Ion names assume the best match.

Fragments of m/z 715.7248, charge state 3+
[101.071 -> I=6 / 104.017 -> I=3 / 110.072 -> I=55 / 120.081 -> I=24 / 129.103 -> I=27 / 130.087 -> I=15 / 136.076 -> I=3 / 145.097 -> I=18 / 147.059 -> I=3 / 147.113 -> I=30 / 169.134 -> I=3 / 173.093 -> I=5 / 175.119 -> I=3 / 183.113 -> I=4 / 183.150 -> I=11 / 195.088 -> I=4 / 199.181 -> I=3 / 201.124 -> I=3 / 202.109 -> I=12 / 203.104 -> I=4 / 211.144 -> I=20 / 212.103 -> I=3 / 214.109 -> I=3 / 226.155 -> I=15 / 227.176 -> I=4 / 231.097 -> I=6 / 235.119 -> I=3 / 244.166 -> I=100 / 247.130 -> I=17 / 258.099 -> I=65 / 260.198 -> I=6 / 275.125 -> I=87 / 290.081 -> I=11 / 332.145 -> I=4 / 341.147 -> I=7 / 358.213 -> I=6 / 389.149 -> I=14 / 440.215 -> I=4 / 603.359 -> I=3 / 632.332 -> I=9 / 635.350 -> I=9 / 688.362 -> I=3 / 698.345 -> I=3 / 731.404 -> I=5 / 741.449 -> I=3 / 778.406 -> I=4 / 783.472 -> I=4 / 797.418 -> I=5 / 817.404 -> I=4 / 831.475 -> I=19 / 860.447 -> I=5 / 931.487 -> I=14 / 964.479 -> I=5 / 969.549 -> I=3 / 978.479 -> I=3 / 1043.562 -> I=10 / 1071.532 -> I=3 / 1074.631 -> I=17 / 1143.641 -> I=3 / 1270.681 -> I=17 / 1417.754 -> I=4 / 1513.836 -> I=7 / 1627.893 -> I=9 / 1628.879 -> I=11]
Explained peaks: y2 (244.166), b2 (275.125), imm(H) (110.072), y1 (147.113), y1-H2O (129.103), imm(F) (120.081), internal PL (211.144), y10 (1074.631), a2 (247.130), y2-H2O (226.155), y1-NH3 (130.087), internal PL-CO (183.150), b5 (632.332), internal PEN (341.147), y14 (1513.836), internal PLF (358.213), internal PENV (440.215), internal HG (195.088), internal PVHGLV (603.359), internal HP (235.119), y7 (741.449), b9 (1071.532)
Call: HHPLFPENVPVHGLVIDPK, 90%
Modifications: none
Formula: C101H153N27O25
Mass error: -0.2 ppm
Bond coverage: 6 of 18
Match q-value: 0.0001
Source protein: Putative carbonic anhydrase YtiB (ytiB, O34872)
Protein positions: 156-174
Organism: Bacillus subtilis
Residues whose order the peaks leave open: P3-F5, P6-V9, P10-H12, G13-D17

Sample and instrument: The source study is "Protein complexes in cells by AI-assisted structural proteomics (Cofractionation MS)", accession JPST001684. Sample species: Bacillus subtilis subsp. subtilis str. 168. Enzyme: trypsin. The data come from Q Exactive.